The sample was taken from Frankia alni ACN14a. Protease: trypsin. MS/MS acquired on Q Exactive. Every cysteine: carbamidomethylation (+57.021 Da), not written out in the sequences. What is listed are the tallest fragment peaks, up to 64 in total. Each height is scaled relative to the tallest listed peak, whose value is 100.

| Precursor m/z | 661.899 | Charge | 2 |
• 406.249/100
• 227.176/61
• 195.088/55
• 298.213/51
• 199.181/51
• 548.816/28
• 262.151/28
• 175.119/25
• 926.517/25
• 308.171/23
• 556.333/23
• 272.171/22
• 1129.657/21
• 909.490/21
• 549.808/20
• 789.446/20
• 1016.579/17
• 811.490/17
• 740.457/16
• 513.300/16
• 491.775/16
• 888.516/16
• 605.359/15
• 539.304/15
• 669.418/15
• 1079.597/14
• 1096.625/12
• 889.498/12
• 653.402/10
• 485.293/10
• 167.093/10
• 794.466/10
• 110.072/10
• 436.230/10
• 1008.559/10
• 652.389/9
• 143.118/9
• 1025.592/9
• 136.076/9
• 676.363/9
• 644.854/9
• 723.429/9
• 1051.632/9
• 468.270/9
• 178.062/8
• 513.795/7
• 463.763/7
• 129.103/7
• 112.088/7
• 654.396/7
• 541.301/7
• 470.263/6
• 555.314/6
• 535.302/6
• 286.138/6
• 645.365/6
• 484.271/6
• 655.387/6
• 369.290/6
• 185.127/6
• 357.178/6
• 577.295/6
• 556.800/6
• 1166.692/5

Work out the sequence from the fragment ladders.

The precursor is at m/z 661.899, its charge is 2+, and its neutral mass is 1321.783 Da.

Starting from water plus a proton (19.018), the y series reads from the C-terminus:
y1 175.119: +156.101 = R
y2 272.171: +97.052 = P
y4 485.293: +213.122 = possibly G + R, or N + V
y5 556.333: +71.040 = A
y6 669.418: +113.085 = L/I
y7 740.457: +71.039 = A
y8 811.490: +71.033 = A
y9 926.517: +115.027 = D
y10 1025.592: +99.075 = V
y11 1096.625: +71.033 = A
The last y ion falls 226.17 short of MH+, which corresponds to tentatively L/I + L/I

We read the b series from the N-terminus, starting from a proton (1.007):
b2 227.176: +226.169 = tentatively L/I + L/I
b3 298.213: +71.037 = A
b ion 1051.632: +753.419 = a gap that this step does not resolve
From the last b ion to the whole peptide (MH+, less water): 253.15 = possibly P + R

What the steps support is (226.169 Da)AVDAALA(213.122 Da)PR; they leave the rest open. Leu and Ile weigh the same, so both are written L.

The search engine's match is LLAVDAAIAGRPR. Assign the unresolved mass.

LL accounts for the 226.169 gap (calc. 226.168).
GR accounts for the 213.122 gap (calc. 213.123).
Total: 1321.783 Da calculated, 1321.783 Da from the precursor.

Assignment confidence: 0.99
Assigned peaks: 175.119 y1, 272.171 y2, 485.293 y4, 556.333 y5, 669.418 y6, 740.457 y7, 811.490 y8, 406.249 y8^2, 926.517 y9, 463.763 y9^2, 1025.592 y10, 513.300 y10^2, 1096.625 y11, 548.816 y11^2, 605.359 y12^2, 227.176 b2, 298.213 b3, 1051.632 b11, 468.270 y4-NH3, 539.304 y5-NH3, 652.389 y6-NH3, 723.429 y7-NH3, 794.466 y8-NH3, 909.490 y9-NH3, 1008.559 y10-NH3, 1079.597 y11-NH3, 199.181 a2, 185.127 int(LA), 357.178 int(AVDA), 112.088 R-NH3 immonium